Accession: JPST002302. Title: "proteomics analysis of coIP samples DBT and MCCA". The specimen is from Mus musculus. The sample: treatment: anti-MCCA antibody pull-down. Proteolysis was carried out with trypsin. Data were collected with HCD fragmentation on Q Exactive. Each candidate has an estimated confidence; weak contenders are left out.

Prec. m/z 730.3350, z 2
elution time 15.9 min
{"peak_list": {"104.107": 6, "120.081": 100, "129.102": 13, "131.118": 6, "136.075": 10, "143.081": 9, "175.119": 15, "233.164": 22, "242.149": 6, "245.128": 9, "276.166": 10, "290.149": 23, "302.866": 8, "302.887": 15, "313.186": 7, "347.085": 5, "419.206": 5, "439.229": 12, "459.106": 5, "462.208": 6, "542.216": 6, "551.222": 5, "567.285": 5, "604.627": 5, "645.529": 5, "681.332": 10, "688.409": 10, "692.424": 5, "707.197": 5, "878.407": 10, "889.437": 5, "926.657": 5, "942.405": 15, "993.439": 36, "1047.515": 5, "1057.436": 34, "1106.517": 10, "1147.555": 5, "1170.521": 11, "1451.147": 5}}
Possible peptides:
1. AAFIDNM(+15.99)NQYTR: 0.99
Modified residues: oxidation on M7 | Calculated monoisotopic mass: 1458.6562 Da | Mass error: -0.5 ppm | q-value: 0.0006 | Protein match: Kynurenine--oxoglutarate transaminase 3 (Kyat3, Q71RI9) | Location: 89-100 | Neutral mass: 1458.655 Da | Residues whose order the peaks leave open: N6-M7
Fragment matches: 120.081 is immonium F; 136.075 is immonium Y; 143.081 is b2; 175.119 is y1; 276.166 is y2; 290.149 is b3; 439.229 is y3; 567.285 is y4; 681.332 is y5; 878.407 is y7-64; 942.405 is y7; 993.439 is y8-64; 1057.436 is y8; 1106.517 is y9-64; 1170.521 is y9